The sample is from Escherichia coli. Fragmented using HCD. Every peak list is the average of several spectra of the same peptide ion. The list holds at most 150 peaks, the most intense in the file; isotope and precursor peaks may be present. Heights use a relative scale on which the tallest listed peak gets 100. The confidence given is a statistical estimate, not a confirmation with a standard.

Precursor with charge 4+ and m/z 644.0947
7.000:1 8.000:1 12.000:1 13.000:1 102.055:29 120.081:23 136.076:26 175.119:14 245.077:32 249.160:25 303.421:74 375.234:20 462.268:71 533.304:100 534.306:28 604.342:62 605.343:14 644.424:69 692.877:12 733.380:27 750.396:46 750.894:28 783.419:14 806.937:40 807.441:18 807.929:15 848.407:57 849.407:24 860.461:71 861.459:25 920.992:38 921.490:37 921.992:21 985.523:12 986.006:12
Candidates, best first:
1) YIADRQLPDKAIDLIDEAASSIR (confidence 99%)
Molecular formula: C112H185N31O38
Calculated mass: 2572.3497 Da
Bond coverage: 11 of 22
Source protein: Chaperone protein ClpB (clpB, P63284)
Residues: 380-402
Ion assignments: 175.119: y1; 375.234: y3; 462.268: y4; 533.304: y5; 604.342: y6; 733.380: y7; 848.407: y8; 860.461: b7; 692.877: b12++; 750.396: b13++; 806.937: b14++; 920.992: b16++; 985.523: b17++; 249.160: a2; 245.077: int. DE; 102.055: imm. E; 136.076: imm. Y; 534.306: y5 iso1; 605.343: y6 iso1; 750.894: b13++ iso1; 807.441: b14++ iso1; 807.929: b14++ iso2; 849.407: y8 iso1; 861.459: b7 iso1; 921.490: b16++ iso1; 921.992: b16++ iso2